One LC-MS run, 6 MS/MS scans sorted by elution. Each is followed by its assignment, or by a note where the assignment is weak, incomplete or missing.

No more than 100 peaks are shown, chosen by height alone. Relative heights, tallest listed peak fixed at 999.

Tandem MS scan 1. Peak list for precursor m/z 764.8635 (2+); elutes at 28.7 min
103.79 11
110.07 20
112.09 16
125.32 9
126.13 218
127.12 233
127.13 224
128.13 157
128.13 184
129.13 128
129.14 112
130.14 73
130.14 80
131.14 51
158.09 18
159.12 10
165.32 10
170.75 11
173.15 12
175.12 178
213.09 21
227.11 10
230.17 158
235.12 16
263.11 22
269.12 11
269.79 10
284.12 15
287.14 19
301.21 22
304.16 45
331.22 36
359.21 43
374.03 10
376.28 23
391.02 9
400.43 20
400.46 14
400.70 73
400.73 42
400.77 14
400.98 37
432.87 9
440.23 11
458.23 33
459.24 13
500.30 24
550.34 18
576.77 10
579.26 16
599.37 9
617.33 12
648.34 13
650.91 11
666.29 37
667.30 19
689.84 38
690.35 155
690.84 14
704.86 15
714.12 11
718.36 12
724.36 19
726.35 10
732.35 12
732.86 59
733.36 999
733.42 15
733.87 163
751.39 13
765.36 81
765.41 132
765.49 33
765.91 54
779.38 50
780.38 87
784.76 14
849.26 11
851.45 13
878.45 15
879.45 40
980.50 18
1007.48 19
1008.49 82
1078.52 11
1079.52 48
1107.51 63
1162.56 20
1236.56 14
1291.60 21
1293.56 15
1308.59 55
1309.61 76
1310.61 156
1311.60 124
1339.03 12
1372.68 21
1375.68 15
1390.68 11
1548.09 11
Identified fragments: 175.12 y1 +R; 304.16 y2 +E; 359.21 b1 +[+229.1629]-E; 579.26 b3 +GM[+31.9898]; 666.29 b4 +S; 779.38 b5 +I; 878.45 b6 +V; 1007.48 b7 +E; 1078.52 b8 +A; 158.09 y1-NH3; 287.14 y2-NH3; 458.23 y4-CH4SO; 331.22 a1; 751.39 a5; 732.86 parent-CH4SO++; 112.09 immonium R-NH3; 230.17 cleaved tag; 126.13 tag reporter; 127.12 tag reporter; 127.13 tag reporter; 128.13 tag reporter; 128.13 tag reporter; 129.13 tag reporter; 129.14 tag reporter; 130.14 tag reporter; 130.14 tag reporter; 131.14 tag reporter; 459.24 y4-CH4SO isotope; 667.30 b4 isotope
Peptide: [+229.1629]-EGM[+31.9898]SIVEAM[+15.9949]ER (40%); or another sequence or form (60%)

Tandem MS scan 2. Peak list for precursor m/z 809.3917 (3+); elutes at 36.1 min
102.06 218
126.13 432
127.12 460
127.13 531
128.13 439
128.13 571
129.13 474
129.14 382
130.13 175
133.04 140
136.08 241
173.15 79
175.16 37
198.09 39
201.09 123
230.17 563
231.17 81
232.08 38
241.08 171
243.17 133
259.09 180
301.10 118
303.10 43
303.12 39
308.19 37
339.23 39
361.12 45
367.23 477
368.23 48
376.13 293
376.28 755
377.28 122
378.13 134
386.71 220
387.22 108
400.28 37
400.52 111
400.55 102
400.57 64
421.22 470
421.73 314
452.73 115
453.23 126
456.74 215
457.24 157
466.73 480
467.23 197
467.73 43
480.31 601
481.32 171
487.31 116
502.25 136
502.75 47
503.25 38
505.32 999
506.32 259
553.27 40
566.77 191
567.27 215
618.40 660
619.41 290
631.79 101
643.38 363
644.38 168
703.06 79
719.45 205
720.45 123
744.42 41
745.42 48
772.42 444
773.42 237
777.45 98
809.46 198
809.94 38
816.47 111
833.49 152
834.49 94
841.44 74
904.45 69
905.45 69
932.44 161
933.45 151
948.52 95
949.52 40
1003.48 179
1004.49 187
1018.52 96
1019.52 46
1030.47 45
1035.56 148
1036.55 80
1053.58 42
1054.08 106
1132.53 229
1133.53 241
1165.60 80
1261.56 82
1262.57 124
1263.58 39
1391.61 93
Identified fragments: 376.28 y1 +K[+229.1629]; 505.32 y2 +E; 618.40 y3 +L; 719.45 y4 +T; 833.49 y5 +N; 948.52 y6 +D; 1035.56 y7 +S; 367.23 b1 +[+229.1629]-H; 480.31 b2 +L; 643.38 b3 +Y; 772.42 b4 +E; 386.71 b4++; 932.44 b5 +C[+57.0215]; 466.73 b5++; 1003.48 b6 +A; 502.25 b6++; 1132.53 b7 +E; 566.77 b7++; 487.31 y2-H2O; 816.47 y5-NH3; 1018.52 y7-NH3; 339.23 a1; 744.42 a4; 904.45 a5; 201.09 internal AE; 232.08 internal C[+57.0215]A; 241.08 internal EE-H2O; 259.09 internal EE; 361.12 internal EC[+57.0215]A; 102.06 immonium E; 133.04 immonium C(cam); 136.08 immonium Y; 230.17 cleaved tag; 126.13 tag reporter; 127.12 tag reporter; 127.13 tag reporter; 128.13 tag reporter; 128.13 tag reporter; 129.13 tag reporter; 129.14 tag reporter; 130.13 tag reporter; 231.17 cleaved tag isotope; 368.23 b1 isotope; 377.28 y1 isotope; 387.22 b4++ isotope; 467.23 b5++ isotope; 467.73 b5++ 2nd isotope; 481.32 b2 isotope; 502.75 b6++ isotope; 503.25 b6++ 2nd isotope; 506.32 y2 isotope; 567.27 b7++ isotope; 619.41 y3 isotope; 644.38 b3 isotope; 720.45 y4 isotope; 745.42 a4 isotope; 773.42 b4 isotope; 834.49 y5 isotope; 905.45 a5 isotope; 933.45 b5 isotope; 949.52 y6 isotope; 1004.49 b6 isotope; 1019.52 y7-NH3 isotope; 1133.53 b7 isotope
Peptide: [+229.1629]-HLYEC[+57.0215]AEEESDNTLEK[+229.1629] with an M+1 precursor (99%)
Backbone bonds with an ion: 14 of 15 | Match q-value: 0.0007 | Stretches of unproven order: none

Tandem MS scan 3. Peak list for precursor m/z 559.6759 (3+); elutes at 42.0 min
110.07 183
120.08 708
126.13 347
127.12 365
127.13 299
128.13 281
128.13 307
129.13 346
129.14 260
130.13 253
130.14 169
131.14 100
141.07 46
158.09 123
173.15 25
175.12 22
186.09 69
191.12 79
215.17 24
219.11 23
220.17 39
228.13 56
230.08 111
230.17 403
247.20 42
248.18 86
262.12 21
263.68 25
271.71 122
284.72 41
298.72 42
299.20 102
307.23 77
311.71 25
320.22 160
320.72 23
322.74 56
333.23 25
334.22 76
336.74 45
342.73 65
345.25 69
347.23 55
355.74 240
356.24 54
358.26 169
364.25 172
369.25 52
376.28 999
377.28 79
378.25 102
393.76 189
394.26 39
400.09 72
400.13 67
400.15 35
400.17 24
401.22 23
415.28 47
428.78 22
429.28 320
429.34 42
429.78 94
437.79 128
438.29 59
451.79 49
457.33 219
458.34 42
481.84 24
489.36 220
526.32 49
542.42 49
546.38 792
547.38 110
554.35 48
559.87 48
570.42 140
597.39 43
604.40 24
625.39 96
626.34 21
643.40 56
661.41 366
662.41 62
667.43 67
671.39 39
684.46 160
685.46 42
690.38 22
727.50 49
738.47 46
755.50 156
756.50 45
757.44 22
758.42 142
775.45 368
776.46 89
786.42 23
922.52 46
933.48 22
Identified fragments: 376.28 y1 +K[+229.1629]; 489.36 y2 +L; 546.38 y3 +G; 661.41 y4 +D; 775.45 y5 +N; 922.52 y6 +F; 358.26 b1 +[+229.1629]-K; 457.33 b2 +V; 570.42 b3 +I; 684.46 b4 +N; 342.73 b4++; 755.50 b5 +A; 378.25 b5++; 451.79 b6++ +F; 643.40 y4-H2O; 757.44 y5-H2O; 758.42 y5-NH3; 220.17 b2-H2O++; 667.43 b4-NH3; 334.22 b4-NH3++; 738.47 b5-NH3; 369.25 b5-H2O++; 429.34 a2; 542.42 a3; 727.50 a5; 158.09 internal NA-CO; 186.09 internal NA; 191.12 internal AF-CO; 219.11 internal AF; 228.13 internal IN; 230.08 internal ND; 262.12 internal FN; 120.08 immonium F; 230.17 cleaved tag; 126.13 tag reporter; 127.12 tag reporter; 127.13 tag reporter; 128.13 tag reporter; 128.13 tag reporter; 129.13 tag reporter; 129.14 tag reporter; 130.13 tag reporter; 130.14 tag reporter; 131.14 tag reporter; 377.28 y1 isotope; 458.34 b2 isotope; 547.38 y3 isotope; 662.41 y4 isotope; 685.46 b4 isotope; 756.50 b5 isotope; 776.46 y5 isotope
Peptide: [+229.1629]-KVINAFNDGLK[+229.1629] (85%); or K[+229.1629]VINAFNDGLK[+229.1629] (10%)
Backbone bonds with an ion: 10 of 10 | Stretches of unproven order: none

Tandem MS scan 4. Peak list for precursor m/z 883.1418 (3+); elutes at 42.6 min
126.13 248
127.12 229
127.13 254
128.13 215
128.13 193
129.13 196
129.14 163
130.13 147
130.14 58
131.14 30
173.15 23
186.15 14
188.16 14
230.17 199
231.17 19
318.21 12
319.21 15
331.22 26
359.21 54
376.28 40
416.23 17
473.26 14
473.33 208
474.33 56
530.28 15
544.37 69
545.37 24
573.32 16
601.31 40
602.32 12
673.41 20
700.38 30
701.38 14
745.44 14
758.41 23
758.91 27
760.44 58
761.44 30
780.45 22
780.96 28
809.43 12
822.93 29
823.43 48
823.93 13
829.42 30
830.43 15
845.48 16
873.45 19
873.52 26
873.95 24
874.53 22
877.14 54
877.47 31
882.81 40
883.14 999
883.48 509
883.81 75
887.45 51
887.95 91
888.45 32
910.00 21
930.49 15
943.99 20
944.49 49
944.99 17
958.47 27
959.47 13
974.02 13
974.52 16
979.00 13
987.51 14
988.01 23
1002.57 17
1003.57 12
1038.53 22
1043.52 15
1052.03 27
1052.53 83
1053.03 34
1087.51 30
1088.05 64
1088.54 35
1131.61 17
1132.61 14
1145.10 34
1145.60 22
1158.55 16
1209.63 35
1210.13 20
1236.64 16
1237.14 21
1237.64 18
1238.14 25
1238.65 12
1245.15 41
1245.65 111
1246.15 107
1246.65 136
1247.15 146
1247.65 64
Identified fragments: 376.28 y1 +K[+229.1629]; 473.33 y2 +P; 544.37 y3 +A; 673.41 y4 +E; 760.44 y5 +S; 873.52 y6 +I; 1002.57 y7 +E; 1131.61 y8 +E; 780.45 y10++ +AK[+229.1629]; 974.02 y13++ +EEE; 359.21 b1 +[+229.1629]-E; 416.23 b2 +G; 473.26 b3 +G; 530.28 b4 +G; 601.31 b5 +A; 700.38 b6 +V; 829.42 b7 +E; 958.47 b8 +E; 1087.51 b9 +E; 1158.55 b10 +A; 758.41 b11++ +K[+229.1629]; 822.93 b12++ +E; 887.45 b13++ +E; 943.99 b14++ +I; 987.51 b15++ +S; 1052.03 b16++ +E; 979.00 b15-NH3++; 1043.52 b16-NH3++; 331.22 a1; 573.32 a5; 877.14 parent-NH3+++; 882.81 parent+++; 230.17 cleaved tag; 126.13 tag reporter; 127.12 tag reporter; 127.13 tag reporter; 128.13 tag reporter; 128.13 tag reporter; 129.13 tag reporter; 129.14 tag reporter; 130.13 tag reporter; 130.14 tag reporter; 131.14 tag reporter; 231.17 cleaved tag isotope; 474.33 y2 isotope; 545.37 y3 isotope; 602.32 b5 isotope; 701.38 b6 isotope; 758.91 b11++ isotope; 761.44 y5 isotope; 780.96 y10++ isotope; 823.43 b12++ isotope; 823.93 b12++ 2nd isotope; 830.43 b7 isotope; 874.53 y6 isotope; 877.47 parent-NH3+++ isotope; 883.14 parent+++ isotope; 883.48 parent+++ 2nd isotope; 883.81 parent+++ 3rd isotope; 887.95 b13++ isotope; 888.45 b13++ 2nd isotope; 944.49 b14++ isotope; 944.99 b14++ 2nd isotope; 959.47 b8 isotope; 974.52 y13++ isotope; 988.01 b15++ isotope; 1003.57 y7 isotope; 1052.53 b16++ isotope; 1053.03 b16++ 2nd isotope; 1132.61 y8 isotope
Peptide: [+229.1629]-EGGGAVEEEAK[+229.1629]EEISEAPK[+229.1629] with an M+1 precursor (99%)
Backbone bonds with an ion: 18 of 18 | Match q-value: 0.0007 | Stretches of unproven order: none

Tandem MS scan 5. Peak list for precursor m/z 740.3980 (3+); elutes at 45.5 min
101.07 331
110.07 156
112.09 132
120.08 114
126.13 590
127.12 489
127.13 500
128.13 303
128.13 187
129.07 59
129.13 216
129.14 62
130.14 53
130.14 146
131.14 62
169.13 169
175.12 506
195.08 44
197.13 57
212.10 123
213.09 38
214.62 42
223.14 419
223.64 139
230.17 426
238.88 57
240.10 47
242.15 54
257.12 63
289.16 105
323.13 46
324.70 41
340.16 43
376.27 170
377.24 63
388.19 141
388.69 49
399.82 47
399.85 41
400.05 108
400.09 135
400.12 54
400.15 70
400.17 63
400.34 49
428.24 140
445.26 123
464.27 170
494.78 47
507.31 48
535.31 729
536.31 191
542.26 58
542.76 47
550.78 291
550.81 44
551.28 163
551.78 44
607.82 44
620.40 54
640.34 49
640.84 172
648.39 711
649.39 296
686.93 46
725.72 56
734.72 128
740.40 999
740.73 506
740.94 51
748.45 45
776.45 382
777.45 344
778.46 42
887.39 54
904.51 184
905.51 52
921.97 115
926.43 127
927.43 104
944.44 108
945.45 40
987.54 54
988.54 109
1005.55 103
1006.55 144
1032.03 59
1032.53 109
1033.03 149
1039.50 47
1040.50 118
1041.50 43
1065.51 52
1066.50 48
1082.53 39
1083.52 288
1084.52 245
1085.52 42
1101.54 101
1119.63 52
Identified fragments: 175.12 y1 +R; 445.26 y3 +NR; 223.14 y3++; 388.19 y6++ +NTD; 550.78 y9++ +PVE; 377.24 b1 +[+229.1629]-F; 464.27 b2 +S; 535.31 b3 +A; 648.39 b4 +L; 776.45 b5 +Q; 904.51 b6 +Q; 1005.55 b7 +T; 428.24 y3-NH3; 214.62 y3-NH3++; 887.39 y7-NH3; 1082.53 y9-H2O; 1083.52 y9-NH3; 542.26 y9-NH3++; 987.54 b7-H2O; 507.31 a3; 620.40 a4; 748.45 a5; 169.13 internal PV-CO; 197.13 internal PV; 242.15 internal LQ; 257.12 internal QQ; 101.07 immonium Q; 112.09 immonium R-NH3; 120.08 immonium F; 230.17 cleaved tag; 126.13 tag reporter; 127.12 tag reporter; 127.13 tag reporter; 128.13 tag reporter; 128.13 tag reporter; 129.13 tag reporter; 129.14 tag reporter; 130.14 tag reporter; 130.14 tag reporter; 131.14 tag reporter; 223.64 y3++ isotope; 388.69 y6++ isotope; 536.31 b3 isotope; 542.76 y9-NH3++ isotope; 551.28 y9++ isotope; 551.78 y9++ 2nd isotope; 649.39 b4 isotope; 777.45 b5 isotope; 778.46 b5 2nd isotope; 905.51 b6 isotope; 988.54 b7-H2O isotope; 1006.55 b7 isotope; 1084.52 y9-NH3 isotope; 1085.52 y9-NH3 2nd isotope
Peptide: [+229.1629]-FSALQQTLPVENTDNRR with an M+1 precursor (99%)
Backbone bonds with an ion: 11 of 16 | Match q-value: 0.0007 | Stretches of unproven order: P9-E11, N12-D14, N15-R16

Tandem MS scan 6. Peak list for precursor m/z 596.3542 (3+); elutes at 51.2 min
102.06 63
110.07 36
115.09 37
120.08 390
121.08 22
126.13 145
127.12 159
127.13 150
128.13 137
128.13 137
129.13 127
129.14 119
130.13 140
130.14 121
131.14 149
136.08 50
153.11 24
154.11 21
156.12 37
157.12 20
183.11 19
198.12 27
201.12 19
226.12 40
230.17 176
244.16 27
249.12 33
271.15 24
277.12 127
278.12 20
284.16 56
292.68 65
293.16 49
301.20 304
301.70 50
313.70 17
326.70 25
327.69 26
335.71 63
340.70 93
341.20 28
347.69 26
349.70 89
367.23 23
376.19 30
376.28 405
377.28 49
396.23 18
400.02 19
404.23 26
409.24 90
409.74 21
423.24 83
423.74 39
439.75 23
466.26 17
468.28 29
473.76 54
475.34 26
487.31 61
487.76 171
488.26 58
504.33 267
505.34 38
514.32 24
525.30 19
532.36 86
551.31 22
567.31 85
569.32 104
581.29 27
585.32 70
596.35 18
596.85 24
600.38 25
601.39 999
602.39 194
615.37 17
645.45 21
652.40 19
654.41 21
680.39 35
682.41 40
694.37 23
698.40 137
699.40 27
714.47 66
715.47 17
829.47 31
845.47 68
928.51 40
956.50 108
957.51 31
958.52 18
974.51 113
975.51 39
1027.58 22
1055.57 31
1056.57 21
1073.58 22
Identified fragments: 376.28 y1 +K[+229.1629]; 504.33 y2 +Q; 601.39 y3 +P; 301.20 y3++; 714.47 y4 +L; 652.40 y9++; 585.32 b3 +[+229.1629]-H[+15.9949]TT; 293.16 b3++; 698.40 b4 +I; 349.70 b4++; 845.47 b5 +F; 423.24 b5++; 974.51 b6 +E; 487.76 b6++; 1073.58 b7 +V; 487.31 y2-NH3; 244.16 y2-NH3++; 292.68 y3-NH3++; 466.26 b2-H2O; 567.31 b3-H2O; 284.16 b3-H2O++; 680.39 b4-H2O; 340.70 b4-H2O++; 956.50 b6-H2O; 1055.57 b7-H2O; 596.35 parent+++; 198.12 internal PQ-CO; 226.12 internal PQ; 249.12 internal FE-CO; 277.12 internal FE; 376.19 internal FEV; 102.06 immonium E; 110.07 immonium H; 120.08 immonium F; 230.17 cleaved tag; 126.13 tag reporter; 127.12 tag reporter; 127.13 tag reporter; 128.13 tag reporter; 128.13 tag reporter; 129.13 tag reporter; 129.14 tag reporter; 130.13 tag reporter; 130.14 tag reporter; 131.14 tag reporter; 121.08 immonium F isotope; 278.12 internal FE isotope; 301.70 y3++ isotope; 341.20 b4-H2O++ isotope; 377.28 y1 isotope; 423.74 b5++ isotope; 488.26 b6++ isotope; 505.34 y2 isotope; 602.39 y3 isotope; 699.40 b4 isotope; 715.47 y4 isotope; 957.51 b6-H2O isotope; 958.52 b6-H2O 2nd isotope; 975.51 b6 isotope; 1056.57 b7-H2O isotope
Peptide: [+229.1629]-H[+15.9949]TTIFEVLPQK[+229.1629] (45%); or another sequence or form (55%)

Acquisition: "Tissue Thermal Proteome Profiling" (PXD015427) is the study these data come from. The sample was obtained from Rattus norvegicus. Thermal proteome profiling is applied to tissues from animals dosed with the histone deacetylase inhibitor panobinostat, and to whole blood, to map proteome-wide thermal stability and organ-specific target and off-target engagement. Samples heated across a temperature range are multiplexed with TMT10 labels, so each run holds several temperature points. Digestion was done with trypsin. Spectra from Q Exactive, fragmentation method HCD.